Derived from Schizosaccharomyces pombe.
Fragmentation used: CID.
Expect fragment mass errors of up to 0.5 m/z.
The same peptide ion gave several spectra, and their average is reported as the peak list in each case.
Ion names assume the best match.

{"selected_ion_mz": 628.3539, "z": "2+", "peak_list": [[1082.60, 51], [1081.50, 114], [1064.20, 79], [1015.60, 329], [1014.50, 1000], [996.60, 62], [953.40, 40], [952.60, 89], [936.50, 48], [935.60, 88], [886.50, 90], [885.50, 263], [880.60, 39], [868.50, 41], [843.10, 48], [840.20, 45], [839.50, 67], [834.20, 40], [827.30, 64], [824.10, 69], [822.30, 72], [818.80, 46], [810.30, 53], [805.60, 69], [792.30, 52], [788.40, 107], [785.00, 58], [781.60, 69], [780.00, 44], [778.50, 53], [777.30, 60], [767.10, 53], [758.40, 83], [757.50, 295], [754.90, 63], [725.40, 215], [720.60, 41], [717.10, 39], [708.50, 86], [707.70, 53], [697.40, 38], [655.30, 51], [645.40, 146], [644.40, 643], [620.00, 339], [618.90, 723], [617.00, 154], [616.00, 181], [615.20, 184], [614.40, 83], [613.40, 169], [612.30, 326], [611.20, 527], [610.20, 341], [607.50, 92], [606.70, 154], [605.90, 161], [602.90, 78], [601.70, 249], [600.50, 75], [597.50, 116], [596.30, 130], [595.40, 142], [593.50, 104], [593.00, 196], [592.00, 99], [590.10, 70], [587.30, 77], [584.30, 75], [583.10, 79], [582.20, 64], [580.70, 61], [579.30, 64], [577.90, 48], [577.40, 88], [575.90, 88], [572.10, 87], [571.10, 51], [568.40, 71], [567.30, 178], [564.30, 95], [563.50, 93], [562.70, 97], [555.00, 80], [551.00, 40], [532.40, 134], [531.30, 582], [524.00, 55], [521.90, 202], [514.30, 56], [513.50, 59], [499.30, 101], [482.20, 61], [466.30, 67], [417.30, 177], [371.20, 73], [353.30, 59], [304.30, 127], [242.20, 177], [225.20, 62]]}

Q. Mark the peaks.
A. 225.20 -> b2-NH3, 242.20 -> b2, 304.30 -> y2, 371.20 -> b3, 417.30 -> y3, 482.20 -> b4-NH3, 499.30 -> b4, 531.30 -> y4, 532.40 -> y4 isotope, 572.10 -> y9(2+), 595.40 -> b5-NH3, 618.90 -> precursor-H2O(2+), 644.40 -> y5, 645.40 -> y5 isotope, 697.40 -> a6, 708.50 -> b6-NH3, 725.40 -> b6, 757.50 -> y6, 758.40 -> y6 isotope, 839.50 -> b7, 868.50 -> y7-NH3, 885.50 -> y7, 886.50 -> y7 isotope, 935.60 -> b8-NH3, 936.50 -> b8-NH3 isotope, 952.60 -> b8, 953.40 -> b8 isotope, 996.60 -> y8-H2O, 1014.50 -> y8, 1015.60 -> y8 isotope, 1081.50 -> b9, 1082.60 -> b9 isotope

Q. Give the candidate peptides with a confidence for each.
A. LQEQILNLER (prob. 0.99)

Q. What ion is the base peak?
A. The peak at m/z 1014.50 is assigned to y8, which represents the last 8 residues (EQILNLER), charge 1+.

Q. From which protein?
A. Meiotically up-regulated gene 166 protein (mug166, O94664), residues 81 to 90.

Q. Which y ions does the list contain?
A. y2, y3, y4, y5, y6, y7, y8 and y9.